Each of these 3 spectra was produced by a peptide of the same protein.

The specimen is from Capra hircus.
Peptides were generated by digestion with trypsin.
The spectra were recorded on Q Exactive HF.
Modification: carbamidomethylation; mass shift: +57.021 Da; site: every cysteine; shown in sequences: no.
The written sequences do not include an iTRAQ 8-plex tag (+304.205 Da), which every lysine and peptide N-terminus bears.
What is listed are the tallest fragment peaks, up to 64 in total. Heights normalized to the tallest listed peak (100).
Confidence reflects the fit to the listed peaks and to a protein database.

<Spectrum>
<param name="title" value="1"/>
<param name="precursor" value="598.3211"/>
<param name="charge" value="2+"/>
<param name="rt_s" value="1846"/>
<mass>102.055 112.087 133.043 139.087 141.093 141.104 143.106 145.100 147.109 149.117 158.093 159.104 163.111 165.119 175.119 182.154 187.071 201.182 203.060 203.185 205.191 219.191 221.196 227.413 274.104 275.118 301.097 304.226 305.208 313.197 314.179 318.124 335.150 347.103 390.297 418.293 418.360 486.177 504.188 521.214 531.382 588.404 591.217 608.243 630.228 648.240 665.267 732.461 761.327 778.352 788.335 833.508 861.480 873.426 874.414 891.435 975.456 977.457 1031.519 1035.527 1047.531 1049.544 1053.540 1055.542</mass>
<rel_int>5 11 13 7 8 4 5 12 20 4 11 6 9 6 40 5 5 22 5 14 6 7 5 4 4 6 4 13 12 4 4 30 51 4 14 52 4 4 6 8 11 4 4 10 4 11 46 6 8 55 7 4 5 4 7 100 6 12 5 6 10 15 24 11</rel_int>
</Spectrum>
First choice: LLGSGECR (confidence 0.99)
Assigned peaks: 175.119 (y1 +R) | 335.150 (y2 +C) | 521.214 (y4 +GE) | 608.243 (y5 +S) | 665.267 (y6 +G) | 778.352 (y7 +L) | 418.293 (b1 +L) | 531.382 (b2 +L) | 588.404 (b3 +G) | 732.461 (b5 +SG) | 158.093 (y1-NH3) | 318.124 (y2-NH3) | 504.188 (y4-NH3) | 591.217 (y5-NH3) | 648.240 (y6-NH3) | 761.327 (y7-NH3) | 390.297 (a1) | 187.071 (GE internal) | 274.104 (SGE internal) | 347.103 (GEC internal) | 102.055 (E immonium) | 112.087 (R-NH3 immonium) | 133.043 (C(cam) immonium)

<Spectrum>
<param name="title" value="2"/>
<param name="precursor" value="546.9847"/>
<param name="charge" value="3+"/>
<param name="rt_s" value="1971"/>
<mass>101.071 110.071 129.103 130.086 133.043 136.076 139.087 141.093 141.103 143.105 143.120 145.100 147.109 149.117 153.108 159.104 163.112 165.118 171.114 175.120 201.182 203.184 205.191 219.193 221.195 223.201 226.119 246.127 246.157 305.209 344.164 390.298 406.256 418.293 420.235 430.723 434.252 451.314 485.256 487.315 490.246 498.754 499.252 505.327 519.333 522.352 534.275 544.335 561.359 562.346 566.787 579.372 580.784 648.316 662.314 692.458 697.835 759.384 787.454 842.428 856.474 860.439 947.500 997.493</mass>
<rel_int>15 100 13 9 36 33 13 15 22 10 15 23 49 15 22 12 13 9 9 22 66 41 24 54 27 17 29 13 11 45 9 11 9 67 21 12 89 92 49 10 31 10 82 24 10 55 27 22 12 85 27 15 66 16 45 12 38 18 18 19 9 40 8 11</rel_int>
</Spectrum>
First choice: ISGPQCLQK (confidence 0.99)
Assigned peaks: 451.314 (y1 +K) | 579.372 (y2 +Q) | 692.458 (y3 +L) | 418.293 (b1 +I) | 505.327 (b2 +S) | 562.346 (b3 +G) | 787.454 (b5 +PQ) | 561.359 (y2-H2O) | 487.315 (b2-H2O) | 544.335 (b3-H2O) | 390.298 (a1) | 101.071 (Q immonium) | 133.043 (C(cam) immonium) | 305.209 (whole tag)

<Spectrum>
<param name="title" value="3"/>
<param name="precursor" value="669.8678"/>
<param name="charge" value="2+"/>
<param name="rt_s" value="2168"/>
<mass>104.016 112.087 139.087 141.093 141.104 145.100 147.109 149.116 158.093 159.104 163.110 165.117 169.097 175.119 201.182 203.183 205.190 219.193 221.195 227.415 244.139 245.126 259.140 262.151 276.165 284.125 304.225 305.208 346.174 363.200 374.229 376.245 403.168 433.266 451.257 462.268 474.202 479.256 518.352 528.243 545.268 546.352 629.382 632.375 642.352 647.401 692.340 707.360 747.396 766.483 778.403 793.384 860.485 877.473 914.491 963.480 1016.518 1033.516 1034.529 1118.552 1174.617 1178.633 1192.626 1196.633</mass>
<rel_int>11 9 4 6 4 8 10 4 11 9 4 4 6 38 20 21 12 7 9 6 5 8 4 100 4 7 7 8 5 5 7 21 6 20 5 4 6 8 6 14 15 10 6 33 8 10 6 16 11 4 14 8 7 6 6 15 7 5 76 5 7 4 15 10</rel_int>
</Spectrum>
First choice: AGITFPADSR (confidence 0.99)
Assigned peaks: 175.119 (y1 +R) | 262.151 (y2 +S) | 545.268 (y5 +PAD) | 692.340 (y6 +F) | 793.384 (y7 +T) | 963.480 (y9 +GI) | 376.245 (b1 +A) | 433.266 (b2 +G) | 546.352 (b3 +I) | 647.401 (b4 +T) | 158.093 (y1-NH3) | 244.139 (y2-H2O) | 245.126 (y2-NH3) | 528.243 (y5-NH3) | 629.382 (b4-H2O) | 518.352 (a3) | 284.125 (PAD internal) | 346.174 (TFP internal) | 112.087 (R-NH3 immonium)

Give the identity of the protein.
Stabilin 1 (A0A8C2Y4J3).